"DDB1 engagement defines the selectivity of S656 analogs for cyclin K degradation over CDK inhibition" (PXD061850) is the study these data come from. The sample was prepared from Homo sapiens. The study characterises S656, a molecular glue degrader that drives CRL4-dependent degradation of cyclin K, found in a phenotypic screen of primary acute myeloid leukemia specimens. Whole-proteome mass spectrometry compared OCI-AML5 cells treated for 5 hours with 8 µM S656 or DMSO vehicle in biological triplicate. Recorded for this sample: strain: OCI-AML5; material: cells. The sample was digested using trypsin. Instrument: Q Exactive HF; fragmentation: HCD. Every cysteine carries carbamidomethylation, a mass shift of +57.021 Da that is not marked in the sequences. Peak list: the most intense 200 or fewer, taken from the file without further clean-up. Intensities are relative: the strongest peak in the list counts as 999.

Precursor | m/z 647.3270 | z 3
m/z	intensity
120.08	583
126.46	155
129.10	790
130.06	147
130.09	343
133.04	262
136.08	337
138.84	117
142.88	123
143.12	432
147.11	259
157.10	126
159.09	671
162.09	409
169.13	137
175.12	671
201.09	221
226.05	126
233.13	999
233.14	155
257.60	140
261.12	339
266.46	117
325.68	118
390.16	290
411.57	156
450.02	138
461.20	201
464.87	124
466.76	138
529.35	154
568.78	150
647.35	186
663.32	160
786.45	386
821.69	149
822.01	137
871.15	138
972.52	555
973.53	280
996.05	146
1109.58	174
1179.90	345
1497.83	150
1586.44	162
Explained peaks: imm Y (136.08), imm W (159.09), a1+ (162.09), y1+ (175.12), internal-AE (201.09), a2+ (233.13), b2+ (261.12), b3+ (390.16), b4+ (461.20), y4+ (529.35), y6+ (786.45), y7+ (972.52), y7+ M+1 (973.53), y8+ (1109.58)
What it could be:
- [Delta:H(2)C(2)]-YAEALEQHWQELQLR	0.90
Calculated monoisotopic mass: 1938.9588 Da
Precursor error: +0.2 ppm
Share of listed intensity explained: 47%
Bonds covered: 8 of 14
Species: Homo sapiens